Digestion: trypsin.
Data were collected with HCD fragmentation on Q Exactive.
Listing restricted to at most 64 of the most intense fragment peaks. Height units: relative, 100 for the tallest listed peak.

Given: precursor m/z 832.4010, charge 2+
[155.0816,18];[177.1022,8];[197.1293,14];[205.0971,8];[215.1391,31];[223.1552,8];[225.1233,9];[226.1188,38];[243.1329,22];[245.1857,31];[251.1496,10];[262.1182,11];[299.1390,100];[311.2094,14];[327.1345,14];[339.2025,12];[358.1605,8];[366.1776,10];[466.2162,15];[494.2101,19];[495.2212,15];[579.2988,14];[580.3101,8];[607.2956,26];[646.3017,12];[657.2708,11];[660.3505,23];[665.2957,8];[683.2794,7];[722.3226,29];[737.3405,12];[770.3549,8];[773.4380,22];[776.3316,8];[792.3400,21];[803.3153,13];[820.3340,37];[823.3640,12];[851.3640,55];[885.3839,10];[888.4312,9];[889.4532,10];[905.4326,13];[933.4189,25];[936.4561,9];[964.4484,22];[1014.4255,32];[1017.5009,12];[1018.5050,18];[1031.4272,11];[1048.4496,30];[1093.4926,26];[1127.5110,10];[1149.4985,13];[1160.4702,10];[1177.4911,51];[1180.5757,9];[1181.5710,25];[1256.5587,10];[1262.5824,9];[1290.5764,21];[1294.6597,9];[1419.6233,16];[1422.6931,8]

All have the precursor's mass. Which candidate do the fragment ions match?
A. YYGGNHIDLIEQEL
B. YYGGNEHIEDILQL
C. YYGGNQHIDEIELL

Choice C, YYGGNQHIDEIELL. Ion types: b and y; matched: 1 for A, 1 for B and 9 for C.

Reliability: firm, 99%
Explained peaks:
245.1857 y2
299.1390 a2
327.1345 b2
358.1605 internal IDE
366.1776 internal HID
495.2212 internal HIDE
683.2794 b6
792.3400 a7
803.3153 b7-NH3
820.3340 b7
905.4326 a8
933.4189 b8
1031.4272 b9-NH3
1048.4496 b9
1149.4985 a10
1160.4702 b10-NH3
1177.4911 b10
1262.5824 a11
1290.5764 b11
1419.6233 b12